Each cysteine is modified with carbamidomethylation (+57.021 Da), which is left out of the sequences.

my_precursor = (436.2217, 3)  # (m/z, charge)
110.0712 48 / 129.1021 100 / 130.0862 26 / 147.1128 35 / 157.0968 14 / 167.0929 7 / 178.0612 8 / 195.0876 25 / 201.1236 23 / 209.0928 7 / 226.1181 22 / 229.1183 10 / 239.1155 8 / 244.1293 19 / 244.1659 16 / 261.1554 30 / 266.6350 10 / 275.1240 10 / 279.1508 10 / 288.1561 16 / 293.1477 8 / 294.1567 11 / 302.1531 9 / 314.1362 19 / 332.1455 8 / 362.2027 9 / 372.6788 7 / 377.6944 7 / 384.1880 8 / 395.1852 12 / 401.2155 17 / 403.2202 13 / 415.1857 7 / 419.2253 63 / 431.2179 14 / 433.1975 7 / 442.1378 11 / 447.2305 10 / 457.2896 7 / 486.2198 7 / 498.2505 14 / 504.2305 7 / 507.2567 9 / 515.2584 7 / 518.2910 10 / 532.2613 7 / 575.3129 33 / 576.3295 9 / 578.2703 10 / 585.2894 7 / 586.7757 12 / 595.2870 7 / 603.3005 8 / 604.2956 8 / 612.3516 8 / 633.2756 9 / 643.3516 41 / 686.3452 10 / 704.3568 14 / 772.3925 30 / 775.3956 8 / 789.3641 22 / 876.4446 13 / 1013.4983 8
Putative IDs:
  VGHHTAEGVGTNK - very high
Elemental formula: C54H87N19O19
Calculated monoisotopic mass: 1305.6426 Da
Matched intensity: 68%
Backbone bonds with an ion: 12 of 12
Observed mass: 1305.643 Da
Labelled peaks: immonium H 110.07, a2 129.10, y1-NH3 130.09, y1 147.11, b2 157.10, int. GH-CO 167.09, int. GH 195.09, int. HT 239.12, y2-NH3 244.13, y2 261.16, b5²⁺ 266.64, int. HH 275.12, b6-H2O²⁺ 293.15, b3 294.16, b6²⁺ 302.15, int. GHH 332.15, y3 362.20, y11³⁺ 384.19, b8²⁺ 395.19, y4-H2O 401.22, a4 403.22, y4 419.23, b4 431.22, int. GHHT 433.20, y10-H2O²⁺ 498.25, y10²⁺ 507.26, y5 518.29, b5 532.26, y6 575.31, b6-H2O 585.29, y12-H2O²⁺ 595.29, b6 603.30, y12²⁺ 604.30, y7-H2O 686.35, y7 704.36, y8 775.40, b8 789.36, y9 876.44, y10 1013.50

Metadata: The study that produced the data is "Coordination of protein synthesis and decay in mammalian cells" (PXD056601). Species: Mus musculus. The digesting enzyme was trypsin. Run on Orbitrap Exploris 480, fragmented with HCD.